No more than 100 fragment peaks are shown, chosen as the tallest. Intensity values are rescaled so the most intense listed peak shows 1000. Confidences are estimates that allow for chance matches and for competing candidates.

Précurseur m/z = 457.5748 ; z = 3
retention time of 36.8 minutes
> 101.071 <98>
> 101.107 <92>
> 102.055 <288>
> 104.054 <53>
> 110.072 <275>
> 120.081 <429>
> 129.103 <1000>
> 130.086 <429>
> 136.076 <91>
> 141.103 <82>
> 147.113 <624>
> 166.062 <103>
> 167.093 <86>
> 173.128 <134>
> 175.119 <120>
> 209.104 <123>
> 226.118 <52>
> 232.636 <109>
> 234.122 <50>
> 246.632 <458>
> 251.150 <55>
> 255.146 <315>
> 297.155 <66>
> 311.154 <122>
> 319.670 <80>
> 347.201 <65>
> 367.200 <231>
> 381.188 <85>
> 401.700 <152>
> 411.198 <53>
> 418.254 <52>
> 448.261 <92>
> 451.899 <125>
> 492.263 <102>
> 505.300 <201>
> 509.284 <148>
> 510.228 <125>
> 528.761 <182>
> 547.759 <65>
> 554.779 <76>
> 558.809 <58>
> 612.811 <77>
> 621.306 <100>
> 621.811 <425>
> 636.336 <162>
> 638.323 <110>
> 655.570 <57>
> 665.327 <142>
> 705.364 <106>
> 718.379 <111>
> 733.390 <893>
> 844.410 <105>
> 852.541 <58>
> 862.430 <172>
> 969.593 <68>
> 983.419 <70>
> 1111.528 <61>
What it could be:
* KSVH[Carbamidomethyl]EPMSTGLK (probable, 90%)
Modified residues: carbamidomethylation on H4
Chemical formula: C58H99N17O19S
Calculated mass: 1369.7024 Da
Precursor mass error: +0.1 ppm
Bond coverage: 8 of 11
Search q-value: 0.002
Peak identities: 101.107 -> a1+, 102.055 -> Imm-E, 104.054 -> Imm-M, 110.072 -> Imm-H, 129.103 -> y1-H2O+, 130.086 -> y1-NH3+, 147.113 -> y1+, 246.632 -> b4-NH3++, 255.146 -> b4++, 311.154 -> b5-NH3++, 319.670 -> b5++, 367.200 -> y7++, 381.188 -> internal SVH[Carbamidomethyl], 451.899 -> precursor-NH3+++, 492.263 -> b4-NH3+, 505.300 -> y5+, 509.284 -> b4+, 510.228 -> internal SVH[Carbamidomethyl]E, 528.761 -> y9++, 547.759 -> b10-NH3++, 612.811 -> b11++, 621.306 -> b5-NH3+, 621.811 -> y11++, 636.336 -> y6+, 638.323 -> b5+, 733.390 -> y7+, 844.410 -> y8-H2O+, 862.430 -> y8+, 1111.528 -> b10+

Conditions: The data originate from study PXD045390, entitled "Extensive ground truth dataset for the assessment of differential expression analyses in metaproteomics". A ground-truth metaproteomics dataset built to benchmark statistical methods for differential protein abundance. Six microbes were grown in biological quadruplicate under one or two conditions (temperature, light, medium, or closely related strains) and their peptides were mixed at defined ratios into three background matrices (mouse feces, sterile corn root, gnotobiotic mouse feces), giving 13 mixes of different complexity in quadruplicate; pure cultures were also measured. Digestion protease: trypsin. Instrument and fragmentation method: Orbitrap Exploris 480, HCD.